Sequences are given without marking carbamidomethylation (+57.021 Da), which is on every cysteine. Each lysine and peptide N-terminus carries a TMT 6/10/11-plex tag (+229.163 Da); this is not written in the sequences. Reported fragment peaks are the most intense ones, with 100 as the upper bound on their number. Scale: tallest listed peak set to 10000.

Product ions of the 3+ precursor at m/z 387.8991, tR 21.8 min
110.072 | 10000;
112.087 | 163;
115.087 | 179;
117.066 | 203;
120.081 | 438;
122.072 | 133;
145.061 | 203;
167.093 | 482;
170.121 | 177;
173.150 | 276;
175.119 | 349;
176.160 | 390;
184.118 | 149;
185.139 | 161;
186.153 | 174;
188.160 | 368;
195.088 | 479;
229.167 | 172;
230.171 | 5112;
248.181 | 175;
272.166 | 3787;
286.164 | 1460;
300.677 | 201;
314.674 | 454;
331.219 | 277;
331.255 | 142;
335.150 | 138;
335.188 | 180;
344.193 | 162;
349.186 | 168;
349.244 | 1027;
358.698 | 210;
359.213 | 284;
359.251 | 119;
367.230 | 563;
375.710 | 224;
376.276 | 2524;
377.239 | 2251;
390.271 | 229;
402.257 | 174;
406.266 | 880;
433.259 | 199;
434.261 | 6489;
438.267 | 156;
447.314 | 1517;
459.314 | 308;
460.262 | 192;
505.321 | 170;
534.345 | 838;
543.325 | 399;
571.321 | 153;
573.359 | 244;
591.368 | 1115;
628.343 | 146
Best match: FGHGSAK [0.99]
Chemical formula: C47[13C]8H86N12[15N]2O13 | Monoisotopic mass: 1160.6708 Da | Precursor error: +4.0 ppm | Backbone bonds with an ion: 6 of 6 | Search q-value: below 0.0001 | From protein: ATP-binding cassette sub-family F member 2 (Abcf2, Q99LE6) | Protein positions: 350-356 | Species: Mus musculus | Measured neutral mass: 1160.675 Da | Order not fixed by the main ion series: none
Identified fragments: 110.072 Imm-H, 117.066 internal-GS-CO, 120.081 Imm-F, 145.061 internal-GS, 167.093 internal-GH-CO, 195.088 internal-GH, 230.171 intact tag, 286.164 b3(2+), 314.674 b4(2+), 349.186 b5-H2O(2+), 349.244 a1, 359.251 y1-NH3, 376.276 y1, 377.239 b1, 406.266 a2, 434.261 b2, 447.314 y2, 534.345 y3, 543.325 a3, 571.321 b3, 573.359 y4-H2O, 591.368 y4, 628.343 b4

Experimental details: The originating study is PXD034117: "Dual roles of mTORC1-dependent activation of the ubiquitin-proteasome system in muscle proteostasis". The sample analysed here came from Mus musculus. Sample details: material: skeletal muscle. Protease used: trypsin. These spectra were measured on Q Exactive HF.